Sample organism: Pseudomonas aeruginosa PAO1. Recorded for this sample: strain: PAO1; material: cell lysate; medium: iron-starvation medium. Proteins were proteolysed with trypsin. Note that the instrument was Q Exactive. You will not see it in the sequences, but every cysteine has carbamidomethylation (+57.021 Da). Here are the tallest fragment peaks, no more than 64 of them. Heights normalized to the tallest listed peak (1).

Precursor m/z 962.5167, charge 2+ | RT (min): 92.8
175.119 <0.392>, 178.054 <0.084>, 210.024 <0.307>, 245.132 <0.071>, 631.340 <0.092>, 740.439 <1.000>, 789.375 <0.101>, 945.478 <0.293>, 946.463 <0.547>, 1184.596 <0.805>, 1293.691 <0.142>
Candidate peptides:
1. MLVMRPAQAADLPQVQR	probable, 90%
Modifications: none
Molecular formula: C82H142N26O23S2
Calculated mass: 1923.0183 Da
Intensity explained: 65%
Bond coverage: 4 of 16
From protein: Arginine N-succinyltransferase subunit alpha (astA, P80357)
Position in protein: 1-17
Protein's organism: Pseudomonas aeruginosa
Neutral mass: 1923.019 Da
Order not shown by the fragments: M1-L2, V3-R5, P6-D11, L12-Q16
Fragment annotation:
175.119 <0.392> <y1>, 178.054 <0.084> <none>, 210.024 <0.307> <none>, 245.132 <0.071> <b2>, 631.340 <0.092> <b5>, 740.439 <1.000> <y6>, 789.375 <0.101> <none>, 945.478 <0.293> <none>, 946.463 <0.547> <none>, 1184.596 <0.805> <b11>, 1293.691 <0.142> <y12>